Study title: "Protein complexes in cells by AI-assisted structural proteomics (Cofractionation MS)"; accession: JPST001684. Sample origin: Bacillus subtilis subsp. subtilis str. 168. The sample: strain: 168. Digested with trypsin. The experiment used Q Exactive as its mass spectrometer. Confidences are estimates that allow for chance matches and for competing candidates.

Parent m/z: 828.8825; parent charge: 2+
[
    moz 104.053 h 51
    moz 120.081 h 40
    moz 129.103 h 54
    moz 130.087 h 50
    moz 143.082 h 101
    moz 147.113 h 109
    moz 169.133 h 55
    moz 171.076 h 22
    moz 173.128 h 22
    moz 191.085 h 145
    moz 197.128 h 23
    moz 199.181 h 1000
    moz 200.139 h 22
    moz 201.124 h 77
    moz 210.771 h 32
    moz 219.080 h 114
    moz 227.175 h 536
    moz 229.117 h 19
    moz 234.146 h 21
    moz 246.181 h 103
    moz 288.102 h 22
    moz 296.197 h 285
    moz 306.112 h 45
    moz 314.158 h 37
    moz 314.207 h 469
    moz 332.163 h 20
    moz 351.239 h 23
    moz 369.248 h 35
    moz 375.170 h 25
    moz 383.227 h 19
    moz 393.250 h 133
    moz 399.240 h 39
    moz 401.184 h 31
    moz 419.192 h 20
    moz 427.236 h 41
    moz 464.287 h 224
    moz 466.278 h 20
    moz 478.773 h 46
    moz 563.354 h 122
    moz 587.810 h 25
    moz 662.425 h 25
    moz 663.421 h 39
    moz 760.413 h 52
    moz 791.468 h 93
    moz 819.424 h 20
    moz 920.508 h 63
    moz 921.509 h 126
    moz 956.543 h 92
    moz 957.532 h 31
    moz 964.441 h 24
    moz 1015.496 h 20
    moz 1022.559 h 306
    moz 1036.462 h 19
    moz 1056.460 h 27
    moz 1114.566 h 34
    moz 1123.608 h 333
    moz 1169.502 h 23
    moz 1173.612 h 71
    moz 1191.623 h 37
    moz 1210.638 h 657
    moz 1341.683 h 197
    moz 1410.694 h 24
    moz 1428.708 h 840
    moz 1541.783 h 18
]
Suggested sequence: NLM(+15.99)LNMFDIDTEGK [low]
Neutral mass: 1655.750 Da
Peak assignments: 104.053 imm M, 120.081 imm F, 129.103 y1-H2O, 130.087 y1-NH3, 147.113 y1, 200.139 a2, 375.170 b3, 1169.502 y10